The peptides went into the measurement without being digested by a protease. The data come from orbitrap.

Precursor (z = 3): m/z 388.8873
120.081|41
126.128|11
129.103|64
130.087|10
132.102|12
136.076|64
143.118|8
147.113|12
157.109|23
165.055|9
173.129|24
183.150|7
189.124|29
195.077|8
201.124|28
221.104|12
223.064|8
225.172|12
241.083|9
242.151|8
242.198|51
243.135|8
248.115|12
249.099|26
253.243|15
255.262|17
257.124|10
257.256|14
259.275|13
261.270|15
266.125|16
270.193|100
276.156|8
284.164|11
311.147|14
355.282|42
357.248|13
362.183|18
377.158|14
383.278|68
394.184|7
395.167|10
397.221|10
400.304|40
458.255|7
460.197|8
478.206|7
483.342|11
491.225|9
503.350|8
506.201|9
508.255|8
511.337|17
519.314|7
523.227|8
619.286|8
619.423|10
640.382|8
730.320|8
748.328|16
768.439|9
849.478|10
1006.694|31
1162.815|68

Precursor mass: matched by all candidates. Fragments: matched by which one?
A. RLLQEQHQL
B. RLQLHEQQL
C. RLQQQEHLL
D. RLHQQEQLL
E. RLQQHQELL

RLLQEQHQL, listed as A.

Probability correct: 99%
Fragment ions:
mz,ion
132.102,y1
242.151,y2-H2O
242.198,a2
243.135,y2-NH3
270.193,b2
355.282,a3
377.158,int. EQH-H2O
383.278,b3
394.184,int. QHQ
395.167,int. EQH
397.221,y3
483.342,a4
508.255,y4-NH3
511.337,b4
523.227,int. QEQH
640.382,b5
768.439,b6